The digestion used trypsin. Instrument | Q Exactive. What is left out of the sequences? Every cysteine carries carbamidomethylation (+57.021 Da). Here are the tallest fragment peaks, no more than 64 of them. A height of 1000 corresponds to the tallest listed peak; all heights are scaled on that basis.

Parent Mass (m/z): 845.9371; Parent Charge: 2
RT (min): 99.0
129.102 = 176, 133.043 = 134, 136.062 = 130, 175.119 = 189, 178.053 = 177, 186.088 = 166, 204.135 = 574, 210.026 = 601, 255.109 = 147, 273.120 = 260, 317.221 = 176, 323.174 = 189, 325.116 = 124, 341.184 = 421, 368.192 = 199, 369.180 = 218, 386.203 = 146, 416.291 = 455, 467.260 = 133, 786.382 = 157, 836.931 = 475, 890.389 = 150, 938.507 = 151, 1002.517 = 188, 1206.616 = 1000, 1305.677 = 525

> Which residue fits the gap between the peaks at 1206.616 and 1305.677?
The peaks are 99.061 apart, matching valine (V) with residue mass 99.068.

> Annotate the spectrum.
129.102,y1-H2O
186.088,b2
204.135,y2
255.109,b3-H2O
273.120,b3
317.221,y3
368.192,b4-H2O
369.180,b4-NH3
386.203,b4
416.291,y4
467.260,b5-H2O
786.382,b8-H2O
836.931,precursor-H2O^2+
1002.517,y10
1206.616,y12
1305.677,y13

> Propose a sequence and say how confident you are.
QGSIVGFDEGEGVVIGK (prob. 0.99)

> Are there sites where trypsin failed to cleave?
None.

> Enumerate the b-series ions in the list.
b2, b3 and b4.

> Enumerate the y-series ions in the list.
y2, y3, y4, y10, y12 and y13.